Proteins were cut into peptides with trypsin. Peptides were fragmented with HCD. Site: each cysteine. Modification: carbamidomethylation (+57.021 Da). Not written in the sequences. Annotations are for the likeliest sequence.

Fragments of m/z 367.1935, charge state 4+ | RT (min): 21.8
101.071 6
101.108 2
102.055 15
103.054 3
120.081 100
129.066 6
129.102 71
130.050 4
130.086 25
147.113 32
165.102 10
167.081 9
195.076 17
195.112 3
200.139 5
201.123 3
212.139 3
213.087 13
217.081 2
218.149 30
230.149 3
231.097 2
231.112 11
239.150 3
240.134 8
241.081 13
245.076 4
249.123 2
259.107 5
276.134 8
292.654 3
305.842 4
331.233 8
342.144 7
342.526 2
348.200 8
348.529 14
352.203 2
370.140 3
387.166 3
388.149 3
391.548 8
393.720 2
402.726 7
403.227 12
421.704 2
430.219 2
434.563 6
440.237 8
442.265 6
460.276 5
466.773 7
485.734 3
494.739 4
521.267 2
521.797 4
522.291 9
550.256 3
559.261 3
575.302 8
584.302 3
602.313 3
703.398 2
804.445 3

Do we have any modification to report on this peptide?
No, there is none to report.

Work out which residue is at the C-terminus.
That is lysine (K).

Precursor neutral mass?
Mass (neutral) 1464.745 Da, computed as (m/z − 1.00728) × 4.

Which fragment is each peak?
y(1) 147.113
y(2) 218.149
y(3) 331.233
y(4) 460.276
y(5) 575.302
y(6) 703.398
y(6)²⁺ 352.203
y(7) 804.445
y(7)²⁺ 402.726
y(8)²⁺ 466.773
y(10)³⁺ 403.227
y(1)-H2O 129.102
y(1)-NH3 130.086
y(2)-H2O 200.139
y(2)-NH3 201.123
y(4)-H2O 442.265
y(7)-H2O²⁺ 393.720
y(9)-H2O²⁺ 521.797
y(9)-NH3²⁺ 522.291
b(2)-H2O 241.081
b(3)-H2O 388.149
b(8)-H2O²⁺ 494.739
b(9)-H2O²⁺ 559.261
a(1) 102.055
a(2) 231.097
int. KT-H2O 212.139
int. DE-CO 217.081
int. KT 230.149
int. DE 245.076
int. FQ 276.134
imm Q 101.071
imm K 101.108
imm F 120.081

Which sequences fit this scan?
#1 EEFQKTKDELAK (prob. 99%)

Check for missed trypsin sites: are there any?
Cleavage was missed after K5 and K7, for a total of 2.

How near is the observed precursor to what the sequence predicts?
Computed m/z 367.1938, giving -0.8 ppm error.

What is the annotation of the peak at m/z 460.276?
The peak at m/z 460.276 is assigned to y(4), which represents the last 4 residues (ELAK), charge 1+.